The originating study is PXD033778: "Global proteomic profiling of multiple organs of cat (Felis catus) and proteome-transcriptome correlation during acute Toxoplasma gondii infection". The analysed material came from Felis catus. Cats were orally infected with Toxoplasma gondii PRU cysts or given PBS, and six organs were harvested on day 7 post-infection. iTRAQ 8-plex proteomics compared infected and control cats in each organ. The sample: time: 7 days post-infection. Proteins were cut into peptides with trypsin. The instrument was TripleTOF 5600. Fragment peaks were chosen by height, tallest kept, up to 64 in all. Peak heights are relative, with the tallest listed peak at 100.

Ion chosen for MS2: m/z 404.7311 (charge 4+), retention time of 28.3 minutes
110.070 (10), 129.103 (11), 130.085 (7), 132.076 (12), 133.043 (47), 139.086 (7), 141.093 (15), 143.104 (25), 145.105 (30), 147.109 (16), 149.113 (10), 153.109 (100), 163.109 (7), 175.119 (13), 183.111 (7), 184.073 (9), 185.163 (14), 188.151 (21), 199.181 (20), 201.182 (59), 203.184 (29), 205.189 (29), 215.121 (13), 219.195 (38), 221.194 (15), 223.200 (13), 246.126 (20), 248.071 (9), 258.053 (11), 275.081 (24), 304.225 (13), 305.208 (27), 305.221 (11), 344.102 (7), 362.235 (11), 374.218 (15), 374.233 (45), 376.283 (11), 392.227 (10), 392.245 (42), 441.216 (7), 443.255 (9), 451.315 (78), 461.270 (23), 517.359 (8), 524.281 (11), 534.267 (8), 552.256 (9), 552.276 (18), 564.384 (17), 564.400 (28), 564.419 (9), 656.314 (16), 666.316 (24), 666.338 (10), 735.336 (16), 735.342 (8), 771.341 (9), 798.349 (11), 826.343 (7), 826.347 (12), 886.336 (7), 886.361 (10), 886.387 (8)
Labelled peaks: 133.043 C(cam) immonium, 392.245 b1, 451.315 y1, 524.281 a2, 534.267 b2-H2O, 552.276 b2, 564.400 y2, 666.316 b3, 798.349 a4, 826.347 b4
Sequence: (+304.21)-SC(+57.02)NC(+57.02)LLLK(+304.21) - almost certain
Formula: C55[13C]14H122N18[15N]2O19S2
Intensity explained: 23%
Bond coverage: 6 of 7
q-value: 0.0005
Protein: phosphopyruvate hydratase (ENO1, A0ABI8AHC4)
Residues: 336-343
Organism: Felis catus
Order not shown by the fragments: none